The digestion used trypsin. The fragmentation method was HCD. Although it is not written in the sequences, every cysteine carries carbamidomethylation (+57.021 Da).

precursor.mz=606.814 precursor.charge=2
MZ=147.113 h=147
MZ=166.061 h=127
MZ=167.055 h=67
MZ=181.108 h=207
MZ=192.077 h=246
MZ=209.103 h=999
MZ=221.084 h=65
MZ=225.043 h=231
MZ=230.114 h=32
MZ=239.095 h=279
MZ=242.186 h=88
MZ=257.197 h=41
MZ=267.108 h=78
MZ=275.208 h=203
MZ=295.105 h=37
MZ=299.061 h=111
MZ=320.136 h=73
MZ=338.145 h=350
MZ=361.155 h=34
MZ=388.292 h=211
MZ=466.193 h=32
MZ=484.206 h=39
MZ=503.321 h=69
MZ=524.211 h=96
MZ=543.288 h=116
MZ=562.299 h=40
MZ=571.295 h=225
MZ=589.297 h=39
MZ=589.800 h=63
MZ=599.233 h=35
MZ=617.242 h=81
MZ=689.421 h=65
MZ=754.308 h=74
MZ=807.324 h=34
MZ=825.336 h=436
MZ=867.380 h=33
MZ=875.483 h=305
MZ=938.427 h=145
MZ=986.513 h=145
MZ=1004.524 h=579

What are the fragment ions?
147.11 y(1) | 181.11 a(2) | 209.10 b(2) | 242.19 int IK | 257.20 y(2)-H2O | 267.11 int HE | 275.21 y(2) | 320.14 b(3)-H2O | 338.15 b(3) | 388.29 y(3) | 503.32 y(4) | 524.21 b(5) | 571.30 y(10)++ | 689.42 y(6) | 807.32 b(8)-H2O | 825.34 b(8) | 875.48 y(8) | 938.43 b(9) | 986.51 y(9)-H2O | 1004.52 y(9)

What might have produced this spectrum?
{"AHEGESVDIKK": "99%"}

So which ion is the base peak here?
At m/z 209.103: b(2), corresponding to the first 2 residues (AH), charge 1+.

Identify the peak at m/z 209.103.
m/z 209.103 is b(2): the first 2 residues (AH), charge 1+.

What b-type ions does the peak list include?
b2, b3, b5, b8 and b9.